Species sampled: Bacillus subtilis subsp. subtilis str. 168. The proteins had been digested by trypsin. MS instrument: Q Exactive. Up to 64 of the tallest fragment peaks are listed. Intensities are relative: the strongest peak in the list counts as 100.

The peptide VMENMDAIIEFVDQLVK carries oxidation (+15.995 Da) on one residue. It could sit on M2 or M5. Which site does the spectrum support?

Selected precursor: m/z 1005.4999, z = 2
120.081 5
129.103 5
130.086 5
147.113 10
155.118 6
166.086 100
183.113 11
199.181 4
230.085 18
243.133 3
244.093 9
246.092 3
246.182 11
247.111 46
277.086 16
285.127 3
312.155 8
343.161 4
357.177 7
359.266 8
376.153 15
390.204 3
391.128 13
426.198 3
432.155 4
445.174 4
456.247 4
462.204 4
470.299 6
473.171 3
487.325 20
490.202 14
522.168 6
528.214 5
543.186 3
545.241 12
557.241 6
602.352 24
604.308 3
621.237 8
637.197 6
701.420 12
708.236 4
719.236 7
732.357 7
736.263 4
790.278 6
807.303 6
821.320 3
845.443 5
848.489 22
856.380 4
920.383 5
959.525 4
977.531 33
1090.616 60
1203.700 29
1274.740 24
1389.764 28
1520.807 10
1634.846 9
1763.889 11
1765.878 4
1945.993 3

The evidence from b2 at 247.111, b3 at 376.153 and b4 at 490.202 fits M2 and not M5. M2 carries the modification: VM[Oxidation]ENMDAIIEFVDQLVK.

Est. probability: 99%
Ions assigned:
- 147.113: y1
- 246.182: y2
- 359.266: y3
- 487.325: y4
- 602.352: y5
- 701.420: y6
- 848.489: y7
- 977.531: y8
- 1090.616: y9
- 1203.700: y10
- 1274.740: y11
- 1389.764: y12
- 1520.807: y13
- 1634.846: y14
- 1763.889: y15
- 247.111: b2
- 376.153: b3
- 490.202: b4
- 621.237: b5
- 736.263: b6
- 807.303: b7
- 920.383: b8
- 129.103: y1-H2O
- 130.086: y1-NH3
- 470.299: y4-NH3
- 959.525: y8-H2O
- 183.113: b2-CH4SO
- 312.155: b3-CH4SO
- 426.198: b4-CH4SO
- 473.171: b4-NH3
- 557.241: b5-CH4SO
- 719.236: b6-NH3
- 790.278: b7-NH3
- 462.204: a4
- 243.133: int. IE
- 244.093: int. EN
- 246.092: int. NM
- 277.086: int. M[Oxidation]E
- 343.161: int. VDQ
- 357.177: int. DQL
- 390.204: int. IEF
- 391.128: int. M[Oxidation]EN
- 432.155: int. NMDA
- 456.247: int. VDQL
- 522.168: int. M[Oxidation]ENM
- 120.081: F immonium